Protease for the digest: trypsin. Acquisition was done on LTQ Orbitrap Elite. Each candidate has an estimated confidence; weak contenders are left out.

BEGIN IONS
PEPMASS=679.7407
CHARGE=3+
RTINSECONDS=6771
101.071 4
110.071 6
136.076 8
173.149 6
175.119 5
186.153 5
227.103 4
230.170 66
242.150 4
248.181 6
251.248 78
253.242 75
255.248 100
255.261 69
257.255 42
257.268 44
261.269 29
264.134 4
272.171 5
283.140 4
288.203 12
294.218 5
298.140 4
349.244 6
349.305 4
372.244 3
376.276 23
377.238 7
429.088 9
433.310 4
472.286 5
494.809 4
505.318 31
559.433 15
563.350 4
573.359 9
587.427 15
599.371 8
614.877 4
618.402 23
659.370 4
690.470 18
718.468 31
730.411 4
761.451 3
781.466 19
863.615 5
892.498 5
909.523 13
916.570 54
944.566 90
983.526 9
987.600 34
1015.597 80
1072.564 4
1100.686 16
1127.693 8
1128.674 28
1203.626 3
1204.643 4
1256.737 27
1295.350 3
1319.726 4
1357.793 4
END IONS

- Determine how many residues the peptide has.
  A total of 11 residues.

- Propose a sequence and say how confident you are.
  [TMT6plex]-K[TMT6plex]MPEAIQYIEK[TMT6plex], near certain, 99%

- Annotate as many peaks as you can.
  101.07: immonium Q
136.08: immonium Y
230.17: intact tag
294.22: b1²⁺
298.14: int PEA
376.28: y1
505.32: y2
559.43: a1
587.43: b1
618.40: y3
690.47: a2
718.47: b2
781.47: y4
892.50: y5-NH3
909.52: y5
916.57: a4
944.57: b4
987.60: a5
1015.60: b5
1100.69: a6
1128.67: b6
1256.74: b7

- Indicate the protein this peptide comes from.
  Gamma-soluble NSF attachment protein (A0A3Q2CBV1), residues 84 to 94; the same sequence is also encoded elsewhere (other genes: 2).

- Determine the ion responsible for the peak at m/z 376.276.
  Peak at m/z 376.276, assigned y1: the last residue (K), charge 1+.